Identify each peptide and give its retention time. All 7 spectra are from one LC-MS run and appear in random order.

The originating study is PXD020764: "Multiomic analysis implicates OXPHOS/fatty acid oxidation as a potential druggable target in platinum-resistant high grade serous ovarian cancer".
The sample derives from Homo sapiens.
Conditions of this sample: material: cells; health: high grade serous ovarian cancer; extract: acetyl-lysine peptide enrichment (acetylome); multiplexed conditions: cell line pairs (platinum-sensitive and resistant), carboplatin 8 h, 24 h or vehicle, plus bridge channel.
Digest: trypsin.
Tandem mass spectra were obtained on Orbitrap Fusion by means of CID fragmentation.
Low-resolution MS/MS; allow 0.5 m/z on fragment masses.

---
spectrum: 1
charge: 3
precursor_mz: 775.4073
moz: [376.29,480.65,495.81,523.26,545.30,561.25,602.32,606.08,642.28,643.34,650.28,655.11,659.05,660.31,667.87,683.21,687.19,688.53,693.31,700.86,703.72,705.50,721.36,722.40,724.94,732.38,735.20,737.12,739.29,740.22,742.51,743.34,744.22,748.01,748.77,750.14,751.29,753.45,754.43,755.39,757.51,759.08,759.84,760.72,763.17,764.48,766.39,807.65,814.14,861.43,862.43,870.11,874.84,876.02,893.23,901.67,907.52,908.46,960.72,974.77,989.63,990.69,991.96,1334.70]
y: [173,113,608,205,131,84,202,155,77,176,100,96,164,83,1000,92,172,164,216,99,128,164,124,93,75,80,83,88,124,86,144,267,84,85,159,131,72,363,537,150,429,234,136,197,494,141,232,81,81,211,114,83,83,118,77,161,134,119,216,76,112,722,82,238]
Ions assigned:
y1: 376.29
y6++: 495.81
y2: 523.26
b8++: 545.30
b9++: 602.32
b10-H2O++: 659.05
b10++: 667.87
y9++: 683.21
y3: 693.31
y10++: 732.38
b13-H2O++: 807.65
b6: 861.43
b6 iso1: 862.43
y13++: 876.02
b14++: 901.67
b15++: 974.77
y6: 990.69
b10: 1334.70
Best match: (tmt)-AC(cam)LDTAVENMPSLK(ac)M(ox)K(tmt)
Match confidence: confident
Elution time: 83.6 minutes

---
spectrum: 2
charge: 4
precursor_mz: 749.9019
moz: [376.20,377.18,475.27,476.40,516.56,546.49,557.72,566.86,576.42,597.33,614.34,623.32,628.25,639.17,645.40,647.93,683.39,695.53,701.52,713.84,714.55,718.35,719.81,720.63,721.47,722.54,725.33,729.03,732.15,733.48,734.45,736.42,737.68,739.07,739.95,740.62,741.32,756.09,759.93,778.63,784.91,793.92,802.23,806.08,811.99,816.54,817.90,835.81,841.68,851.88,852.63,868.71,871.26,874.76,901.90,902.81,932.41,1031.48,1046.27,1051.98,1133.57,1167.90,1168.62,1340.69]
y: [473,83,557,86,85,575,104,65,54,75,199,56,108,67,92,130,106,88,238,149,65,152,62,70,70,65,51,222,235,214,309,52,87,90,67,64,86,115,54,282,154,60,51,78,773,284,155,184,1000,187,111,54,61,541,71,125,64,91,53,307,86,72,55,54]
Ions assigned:
y1: 376.20
y1 iso1: 377.18
y2: 475.27
y2 iso1: 476.40
y3 or y13+++: 546.49
y8++: 597.33
y4: 645.40
y9++: 647.93
y5-H2O: 714.55
b12++: 759.93
b13++: 816.54
b14++: 851.88
b15++: 902.81
b6: 932.41
b7: 1031.48
b17++: 1051.98
Best match: (tmt)-DQTDDQVTIDSALATQK(ac)YSVAVK(tmt)
Match confidence: confident
Elution time: 91.0 minutes

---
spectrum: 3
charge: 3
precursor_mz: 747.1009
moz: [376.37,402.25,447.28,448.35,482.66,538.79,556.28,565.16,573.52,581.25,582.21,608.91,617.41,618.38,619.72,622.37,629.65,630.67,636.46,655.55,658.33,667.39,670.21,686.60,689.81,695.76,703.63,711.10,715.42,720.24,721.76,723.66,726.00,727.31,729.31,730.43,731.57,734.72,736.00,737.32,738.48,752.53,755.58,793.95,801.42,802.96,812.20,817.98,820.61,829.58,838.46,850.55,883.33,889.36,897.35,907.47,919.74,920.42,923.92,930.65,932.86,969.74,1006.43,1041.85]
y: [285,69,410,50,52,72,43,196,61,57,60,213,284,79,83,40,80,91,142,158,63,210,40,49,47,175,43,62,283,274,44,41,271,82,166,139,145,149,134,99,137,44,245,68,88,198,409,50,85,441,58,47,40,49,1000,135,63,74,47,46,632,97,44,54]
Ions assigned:
y1: 376.37
y2: 447.28
y2 iso1: 448.35
y8++: 565.16
b3: 581.25
y3: 617.41
y3 iso1: 618.38
b9++: 619.72
b10++: 655.55
b11++: 720.24
b12++: 755.58
y5: 801.42
b13-H2O++: 802.96
b13++: 812.20
y13++: 829.58
b14++: 897.35
y6: 930.65
b15++: 932.86
Best match: (tmt)-THLPGFVEQAEALK(ac)AK(tmt)
Match confidence: confident
Elution time: 90.4 minutes

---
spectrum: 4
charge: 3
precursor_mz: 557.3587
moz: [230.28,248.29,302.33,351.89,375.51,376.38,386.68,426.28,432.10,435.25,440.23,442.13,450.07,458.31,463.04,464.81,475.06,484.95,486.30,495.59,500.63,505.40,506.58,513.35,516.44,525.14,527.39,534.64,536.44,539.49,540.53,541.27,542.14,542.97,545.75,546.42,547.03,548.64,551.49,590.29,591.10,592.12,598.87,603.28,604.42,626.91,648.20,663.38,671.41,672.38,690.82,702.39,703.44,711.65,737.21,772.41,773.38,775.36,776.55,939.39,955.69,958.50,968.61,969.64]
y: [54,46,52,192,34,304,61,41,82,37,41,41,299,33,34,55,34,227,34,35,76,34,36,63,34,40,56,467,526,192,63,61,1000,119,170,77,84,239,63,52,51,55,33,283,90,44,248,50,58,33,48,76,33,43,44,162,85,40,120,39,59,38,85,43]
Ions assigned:
y4++: 351.89
y1: 376.38
y6++: 450.07
b7++: 484.95
b8++: 534.64
b3-NH3: 541.27
y2: 546.42
y3: 603.28
y3 iso1: 604.42
b10++: 648.20
b4: 671.41
b4 iso1: 672.38
y4: 702.39
y4 iso1: 703.44
b5: 772.41
b5 iso1: 773.38
b7: 968.61
b7 iso1: 969.64
Best match: (tmt)-LNTITPVVGK(ac)K(tmt)
Match confidence: confident
Elution time: 70.5 minutes

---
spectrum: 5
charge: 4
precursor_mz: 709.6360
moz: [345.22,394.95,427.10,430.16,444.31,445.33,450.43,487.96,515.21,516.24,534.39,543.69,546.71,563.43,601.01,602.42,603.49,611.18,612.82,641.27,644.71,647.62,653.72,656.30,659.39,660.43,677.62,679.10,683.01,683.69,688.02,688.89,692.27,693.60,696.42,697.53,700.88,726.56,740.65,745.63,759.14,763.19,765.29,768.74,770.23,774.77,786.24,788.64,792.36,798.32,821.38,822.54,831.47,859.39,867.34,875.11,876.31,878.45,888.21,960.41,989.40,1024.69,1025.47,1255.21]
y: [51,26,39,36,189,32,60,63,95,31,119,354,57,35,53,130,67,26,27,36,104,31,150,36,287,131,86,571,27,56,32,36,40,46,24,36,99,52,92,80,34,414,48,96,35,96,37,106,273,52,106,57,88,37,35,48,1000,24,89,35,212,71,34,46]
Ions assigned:
y2: 345.22
y3: 444.31
y3 iso1: 445.33
y4: 515.21
y4 iso1: 516.24
y10++: 543.69
y5: 602.42
y5 iso1: 603.49
y12++: 656.30
y6: 659.39
y6 iso1: 660.43
b11++: 679.10
y14++: 740.65
b13++: 763.19
y8: 859.39
y16++: 875.11
b15++: 876.31
b24+++: 888.21
b17++: 989.40
b18++: 1024.69
Best match: (tmt)-GDFGPTLGLLRPAPEPEAEGSAVK(ac)R
Match confidence: confident
Elution time: 86.9 minutes

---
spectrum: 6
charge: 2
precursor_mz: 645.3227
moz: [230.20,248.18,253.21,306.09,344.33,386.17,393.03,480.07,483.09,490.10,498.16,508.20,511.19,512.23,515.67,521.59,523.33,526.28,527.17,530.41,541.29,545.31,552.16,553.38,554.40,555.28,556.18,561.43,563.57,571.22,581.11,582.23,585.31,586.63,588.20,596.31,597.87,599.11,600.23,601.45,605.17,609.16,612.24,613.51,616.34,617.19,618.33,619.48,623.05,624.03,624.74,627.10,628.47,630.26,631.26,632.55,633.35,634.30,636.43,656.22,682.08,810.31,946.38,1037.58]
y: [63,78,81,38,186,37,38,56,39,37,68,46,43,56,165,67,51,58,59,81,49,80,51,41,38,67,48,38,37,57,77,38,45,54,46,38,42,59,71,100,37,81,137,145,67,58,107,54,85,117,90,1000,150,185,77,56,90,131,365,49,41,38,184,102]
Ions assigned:
y2: 253.21
b1: 344.33
p-H2O++: 636.43
y9: 946.38
b8: 1037.58
Best match: (tmt)-NPGPSQGK(ac)SM(ox)
Match confidence: fairly confident
Elution time: 12.1 minutes

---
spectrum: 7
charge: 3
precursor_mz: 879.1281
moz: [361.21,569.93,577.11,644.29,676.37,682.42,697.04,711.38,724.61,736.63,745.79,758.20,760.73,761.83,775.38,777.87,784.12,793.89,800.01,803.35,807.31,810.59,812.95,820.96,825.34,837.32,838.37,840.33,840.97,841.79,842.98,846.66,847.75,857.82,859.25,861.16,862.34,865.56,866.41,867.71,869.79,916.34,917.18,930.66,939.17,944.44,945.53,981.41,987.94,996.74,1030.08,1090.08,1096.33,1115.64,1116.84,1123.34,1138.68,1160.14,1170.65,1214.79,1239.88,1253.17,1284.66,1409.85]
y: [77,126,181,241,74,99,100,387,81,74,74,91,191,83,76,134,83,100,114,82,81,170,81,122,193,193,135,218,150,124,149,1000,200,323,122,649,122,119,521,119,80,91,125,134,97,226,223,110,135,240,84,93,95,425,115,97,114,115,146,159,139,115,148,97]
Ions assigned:
y3: 361.21
y5: 577.11
b4: 644.29
b10++: 711.38
y7: 775.38
y15++: 846.66
b6: 944.44
y17++: 996.74
b16++: 1030.08
y10: 1115.64
y10 iso1: 1116.84
y20++: 1160.14
b8: 1170.65
y11: 1214.79
b9: 1284.66
Best match: (tmt)-SIVDNWPENHVK(ac)AVVVTDGER
Match confidence: confident
Elution time: 69.1 minutes